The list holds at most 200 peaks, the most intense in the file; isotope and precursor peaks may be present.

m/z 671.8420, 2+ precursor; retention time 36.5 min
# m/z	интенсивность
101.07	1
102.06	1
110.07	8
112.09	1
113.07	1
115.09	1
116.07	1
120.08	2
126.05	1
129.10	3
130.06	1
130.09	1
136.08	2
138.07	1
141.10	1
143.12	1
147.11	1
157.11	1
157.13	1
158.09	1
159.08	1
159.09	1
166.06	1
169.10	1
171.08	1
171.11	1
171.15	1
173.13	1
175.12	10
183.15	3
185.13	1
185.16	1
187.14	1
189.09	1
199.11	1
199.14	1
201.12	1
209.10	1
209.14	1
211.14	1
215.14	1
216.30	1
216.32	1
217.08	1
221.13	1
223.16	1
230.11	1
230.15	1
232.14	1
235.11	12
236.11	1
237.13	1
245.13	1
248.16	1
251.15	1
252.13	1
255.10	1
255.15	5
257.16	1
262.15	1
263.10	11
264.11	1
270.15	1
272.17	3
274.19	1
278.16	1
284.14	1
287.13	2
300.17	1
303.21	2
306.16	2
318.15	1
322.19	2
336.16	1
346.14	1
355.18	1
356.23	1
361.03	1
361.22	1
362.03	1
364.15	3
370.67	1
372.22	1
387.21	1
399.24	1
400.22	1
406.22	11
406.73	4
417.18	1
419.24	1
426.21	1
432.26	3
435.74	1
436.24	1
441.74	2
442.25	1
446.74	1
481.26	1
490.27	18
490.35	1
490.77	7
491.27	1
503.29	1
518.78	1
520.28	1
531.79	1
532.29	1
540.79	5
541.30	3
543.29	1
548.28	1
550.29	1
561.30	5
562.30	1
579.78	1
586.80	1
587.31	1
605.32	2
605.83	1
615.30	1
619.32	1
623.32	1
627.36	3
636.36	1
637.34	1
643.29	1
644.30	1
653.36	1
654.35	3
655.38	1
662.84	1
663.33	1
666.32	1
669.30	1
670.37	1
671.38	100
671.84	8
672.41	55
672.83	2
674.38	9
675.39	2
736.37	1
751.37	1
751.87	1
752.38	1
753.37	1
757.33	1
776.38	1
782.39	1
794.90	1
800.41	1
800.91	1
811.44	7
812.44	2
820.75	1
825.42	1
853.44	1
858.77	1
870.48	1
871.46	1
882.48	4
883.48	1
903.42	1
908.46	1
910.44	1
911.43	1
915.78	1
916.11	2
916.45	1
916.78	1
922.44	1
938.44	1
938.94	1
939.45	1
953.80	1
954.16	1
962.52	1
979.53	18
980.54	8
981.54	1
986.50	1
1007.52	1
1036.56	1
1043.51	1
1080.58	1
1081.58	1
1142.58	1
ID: DFTPAHLEAVSR 99%
Modifications: none | Calculated mass: 1341.6677 Da | Explained intensity: 45% | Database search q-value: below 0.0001 | Source protein: Endopeptidase IV (Protease IV, signal peptide peptidase) (sppA, Q0RCG7) | Protein's organism: Frankia alni | Observed mass: 1341.669 Da | Residues whose order the peaks leave open: D1-F2
Ions assigned:
mz,ion
102.06,immonium E
110.07,immonium H
112.09,immonium R-NH3
120.08,immonium F
141.10,int(PA-CO)
143.12,int(AV-CO)
157.11,y1-H2O
158.09,y1-NH3
169.10,int(PA)
171.11,int(AV)
175.12,y1
199.11,int(TP)
209.10,int(AH)
223.16,int(HL-CO)
235.11,a2
236.11,a2 isotope
245.13,y2-NH3
251.15,int(HL)
252.13,int(TPA-H2O)
262.15,y2
263.10,b2
264.11,b2 isotope
270.15,int(TPA)
306.16,int(PAH)
322.19,int(AHL)
336.16,a3
346.14,b3-H2O
361.22,y3
364.15,b3
406.22,y7 2+
406.73,y7 2+ isotope
419.24,int(PAHL)
432.26,y4
441.74,y8 2+
442.25,y8 2+ isotope
481.26,y9-H2O 2+
490.27,y9 2+
490.77,y9 2+ isotope
491.27,y9 2+ 2nd isotope
531.79,y10-H2O 2+
532.29,y10-H2O 2+ isotope
540.79,y10 2+
541.30,y10 2+ isotope
543.29,y5-H2O
548.28,int(PAHLE)
561.30,y5
562.30,y5 isotope
605.32,y11-H2O 2+
605.83,y11-H2O 2+ isotope
619.32,int(PAHLEA)
662.84,p-H2O 2+
663.33,p-NH3 2+
669.30,b6
671.84,p 2+
674.38,y6
675.39,y6 isotope
782.39,b7
811.44,y7
812.44,y7 isotope
882.48,y8
883.48,y8 isotope
911.43,b8
979.53,y9
980.54,y9 isotope
981.54,y9 2nd isotope
1080.58,y10
1081.58,y10 isotope

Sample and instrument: The analysed material came from Frankia alni ACN14a. Recorded for this sample: strain: ACN14a. The enzyme used for digestion was trypsin. These spectra were measured on Q Exactive.